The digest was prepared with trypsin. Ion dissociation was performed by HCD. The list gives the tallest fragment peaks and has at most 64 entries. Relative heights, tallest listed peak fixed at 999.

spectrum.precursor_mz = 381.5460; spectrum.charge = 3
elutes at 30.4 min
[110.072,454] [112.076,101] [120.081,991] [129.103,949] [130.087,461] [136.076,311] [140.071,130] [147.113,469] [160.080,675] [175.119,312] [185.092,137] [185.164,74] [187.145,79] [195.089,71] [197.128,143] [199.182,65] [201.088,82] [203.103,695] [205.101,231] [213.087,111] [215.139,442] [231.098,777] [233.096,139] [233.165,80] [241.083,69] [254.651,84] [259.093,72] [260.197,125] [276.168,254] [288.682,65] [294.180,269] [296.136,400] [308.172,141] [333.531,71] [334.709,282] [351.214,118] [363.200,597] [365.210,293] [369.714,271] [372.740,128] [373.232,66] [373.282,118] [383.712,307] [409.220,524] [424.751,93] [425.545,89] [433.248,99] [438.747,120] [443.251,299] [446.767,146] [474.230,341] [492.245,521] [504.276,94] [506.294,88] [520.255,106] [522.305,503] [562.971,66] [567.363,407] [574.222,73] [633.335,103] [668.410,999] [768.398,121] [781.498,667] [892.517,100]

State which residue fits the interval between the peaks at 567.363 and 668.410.
For a gap of 101.047, the match is threonine (T), with residue mass 101.048.

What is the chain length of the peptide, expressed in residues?
A total of 10 residues.

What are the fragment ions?
mz,ion
147.113,y1+
260.197,y2+
373.282,y3+
187.145,y3++
567.363,y5+
668.410,y6+
334.709,y6++
781.498,y7+
506.294,y9++
233.096,b2+
129.103,y1-H2O+
130.087,y1-NH3+
446.767,y8-H2O++
205.101,a2+
296.136,internal TGH
308.172,internal GHL
409.220,internal ITGH
110.072,Imm-H

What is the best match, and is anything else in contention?
MTEITGHLIK [99%]

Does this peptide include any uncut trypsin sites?
Missed sites: 0.

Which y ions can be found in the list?
y1, y2, y3, y5, y6, y7 and y9.

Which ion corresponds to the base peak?
m/z: 668.410 | Ion: y6+ | Description: the last 6 residues (TGHLIK), charge 1+

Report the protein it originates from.
SANT and BTB domain regulator of class switch recombination (SANBR, Q6NSI8), residues 651 to 660.